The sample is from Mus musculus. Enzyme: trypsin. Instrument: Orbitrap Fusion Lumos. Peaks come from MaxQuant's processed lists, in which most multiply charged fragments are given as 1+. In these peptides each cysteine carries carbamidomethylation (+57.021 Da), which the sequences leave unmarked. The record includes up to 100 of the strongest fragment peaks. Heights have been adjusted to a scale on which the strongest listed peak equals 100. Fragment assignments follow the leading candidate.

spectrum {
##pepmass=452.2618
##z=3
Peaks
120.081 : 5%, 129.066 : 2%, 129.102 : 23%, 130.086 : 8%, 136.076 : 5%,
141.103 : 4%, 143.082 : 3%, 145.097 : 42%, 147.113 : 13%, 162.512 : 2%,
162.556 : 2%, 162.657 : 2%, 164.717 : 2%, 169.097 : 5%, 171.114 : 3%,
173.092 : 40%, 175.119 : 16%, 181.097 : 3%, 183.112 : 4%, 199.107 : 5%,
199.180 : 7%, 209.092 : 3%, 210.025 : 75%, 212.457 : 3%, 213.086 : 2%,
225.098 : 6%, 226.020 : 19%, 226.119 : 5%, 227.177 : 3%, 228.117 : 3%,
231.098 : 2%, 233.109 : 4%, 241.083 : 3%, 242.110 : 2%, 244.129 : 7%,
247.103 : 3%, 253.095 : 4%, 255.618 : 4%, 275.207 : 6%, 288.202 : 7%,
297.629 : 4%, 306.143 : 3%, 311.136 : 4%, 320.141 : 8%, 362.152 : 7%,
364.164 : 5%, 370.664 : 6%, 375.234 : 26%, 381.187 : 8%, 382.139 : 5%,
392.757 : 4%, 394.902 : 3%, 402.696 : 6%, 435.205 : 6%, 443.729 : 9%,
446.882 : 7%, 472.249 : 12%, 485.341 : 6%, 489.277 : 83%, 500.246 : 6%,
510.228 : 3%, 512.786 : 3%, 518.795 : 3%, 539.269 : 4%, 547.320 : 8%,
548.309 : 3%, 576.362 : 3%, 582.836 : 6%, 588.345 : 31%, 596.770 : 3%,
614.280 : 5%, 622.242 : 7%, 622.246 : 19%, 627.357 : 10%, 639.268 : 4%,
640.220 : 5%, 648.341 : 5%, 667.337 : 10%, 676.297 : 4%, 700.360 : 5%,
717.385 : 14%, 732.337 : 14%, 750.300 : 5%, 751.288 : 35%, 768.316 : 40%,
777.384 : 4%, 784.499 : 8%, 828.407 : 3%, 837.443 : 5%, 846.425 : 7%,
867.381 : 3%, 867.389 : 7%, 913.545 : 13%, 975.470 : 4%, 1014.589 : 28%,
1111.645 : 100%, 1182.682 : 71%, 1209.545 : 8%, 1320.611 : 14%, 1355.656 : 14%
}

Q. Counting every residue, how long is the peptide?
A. The peptide has 13 residues.

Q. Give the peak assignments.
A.
y(1) +K: 147.113
y(2) +K: 275.207
y(4) +PL: 485.341
y(7) +GKN: 784.499
y(7)++: 392.757
y(8) +E: 913.545
y(9) +T: 1014.589
y(10) +P: 1111.645
y(11) +A: 1182.682
y(11)+++: 394.902
y(12)++ +A: 627.357
b(2) +TA: 173.092
b(3) +A: 244.129
y(1)-H2O: 129.102
y(1)-NH3: 130.086
y(10)-H2O++: 547.320
y(11)-H2O++: 582.836
b(3)-H2O: 226.119
a(2): 145.097

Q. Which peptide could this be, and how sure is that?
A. TAAPTEGKNPLKK
Certainty: near certain, 99%